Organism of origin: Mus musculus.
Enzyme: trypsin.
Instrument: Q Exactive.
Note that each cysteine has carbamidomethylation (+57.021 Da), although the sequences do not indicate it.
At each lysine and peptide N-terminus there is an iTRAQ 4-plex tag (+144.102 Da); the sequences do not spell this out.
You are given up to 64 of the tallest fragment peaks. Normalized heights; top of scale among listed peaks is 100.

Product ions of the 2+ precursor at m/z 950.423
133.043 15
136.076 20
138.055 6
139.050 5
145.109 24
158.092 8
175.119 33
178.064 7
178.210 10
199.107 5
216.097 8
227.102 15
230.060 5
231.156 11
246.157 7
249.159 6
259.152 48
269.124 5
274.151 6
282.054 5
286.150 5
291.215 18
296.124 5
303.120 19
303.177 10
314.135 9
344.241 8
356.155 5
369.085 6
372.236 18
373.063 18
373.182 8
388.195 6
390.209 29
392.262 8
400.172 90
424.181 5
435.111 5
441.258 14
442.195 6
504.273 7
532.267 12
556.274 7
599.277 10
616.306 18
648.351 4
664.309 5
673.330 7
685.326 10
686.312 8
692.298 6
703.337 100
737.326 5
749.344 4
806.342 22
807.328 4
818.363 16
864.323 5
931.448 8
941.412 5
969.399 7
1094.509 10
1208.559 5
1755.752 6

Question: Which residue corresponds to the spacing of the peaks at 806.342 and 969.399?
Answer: Difference 163.057, in line with tyrosine (Y) (residue mass 163.063).

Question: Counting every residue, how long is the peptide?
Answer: Residue count: 14.

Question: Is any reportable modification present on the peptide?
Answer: No, none to report.

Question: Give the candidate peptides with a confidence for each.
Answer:
  NLCCNYIDSPESQR | 99%

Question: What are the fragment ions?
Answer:
703.337 y6
259.152 b1
175.119 y1
390.209 y3
145.109 cleaved tag
806.342 b5
136.076 Y immonium
616.306 y5
372.236 b2
818.363 y7
133.043 C(cam) immonium
227.102 internal PE
532.267 b3
231.156 a1
599.277 y5-NH3
303.177 y2
1094.509 y9
685.326 y6-H2O
314.135 internal SPE
686.312 y6-NH3
158.092 y1-NH3
216.097 internal SQ
373.182 y3-NH3
931.448 y8
344.241 a2
504.273 a3
969.399 b6
442.195 internal PESQ
692.298 b4
941.412 prec-H2O 2+
286.150 y2-NH3
435.111 internal CCN
296.124 internal SPE-H2O
1208.559 y10
199.107 internal PE-CO

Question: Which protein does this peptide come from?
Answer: Sperm head and tail associated protein (Nsun4, C4P6S0), residues 157 to 170.

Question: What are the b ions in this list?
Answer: b1, b2, b3, b4, b5 and b6.

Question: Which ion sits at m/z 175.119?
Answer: m/z: 175.119 | Ion: y1 | Description: the last residue (R), charge 1+

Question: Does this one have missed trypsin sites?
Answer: There are none.